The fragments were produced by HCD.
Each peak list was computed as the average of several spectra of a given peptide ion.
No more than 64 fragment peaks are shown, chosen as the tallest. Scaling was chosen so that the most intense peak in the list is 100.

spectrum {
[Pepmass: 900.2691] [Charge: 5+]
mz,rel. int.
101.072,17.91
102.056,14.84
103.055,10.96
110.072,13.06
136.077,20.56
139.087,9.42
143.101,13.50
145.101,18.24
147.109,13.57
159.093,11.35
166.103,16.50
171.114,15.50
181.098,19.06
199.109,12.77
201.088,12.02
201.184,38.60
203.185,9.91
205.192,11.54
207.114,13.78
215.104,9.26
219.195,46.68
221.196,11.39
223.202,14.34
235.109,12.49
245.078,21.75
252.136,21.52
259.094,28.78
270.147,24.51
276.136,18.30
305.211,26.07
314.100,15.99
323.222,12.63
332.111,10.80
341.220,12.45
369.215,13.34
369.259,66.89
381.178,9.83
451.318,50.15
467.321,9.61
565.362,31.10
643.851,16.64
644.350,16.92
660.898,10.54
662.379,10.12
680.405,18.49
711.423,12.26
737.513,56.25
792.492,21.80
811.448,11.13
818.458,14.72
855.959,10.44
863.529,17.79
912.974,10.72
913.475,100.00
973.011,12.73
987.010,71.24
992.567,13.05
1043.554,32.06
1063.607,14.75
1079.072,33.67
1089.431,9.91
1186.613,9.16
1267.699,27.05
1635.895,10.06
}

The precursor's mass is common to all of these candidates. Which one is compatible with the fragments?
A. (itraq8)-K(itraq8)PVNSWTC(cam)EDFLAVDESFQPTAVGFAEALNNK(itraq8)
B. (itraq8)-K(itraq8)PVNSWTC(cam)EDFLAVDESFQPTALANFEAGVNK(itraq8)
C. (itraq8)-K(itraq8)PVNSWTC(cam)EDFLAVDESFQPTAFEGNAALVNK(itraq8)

Option A.

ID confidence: very high, 99%
Peaks accounted for:
mz,ion
913.475,b10++
987.010,b11++
369.259,b1++
737.513,b1
451.318,y1
1079.072,b13++
1043.554,b12++
565.362,y2
1267.699,y9
305.211,whole tag
270.147,int. PTA
792.492,y4
245.078,int. ED
252.136,int. PTA-H2O
181.098,int. PT-H2O
276.136,int. FQ
101.072,Imm-Q
863.529,y5
314.100,int. DES-H2O
171.114,int. AV
102.056,Imm-E
1063.607,y7
818.458,y13++
207.114,int. SF-CO
369.215,int. PTAV
992.567,y6
199.109,int. PT
235.109,int. SF
711.423,b7++
201.088,int. AE
159.093,Imm-W
332.111,int. DES
660.898,b6++
855.959,b9++
662.379,y3-NH3
1635.895,y13
467.321,b3++
215.104,int. VD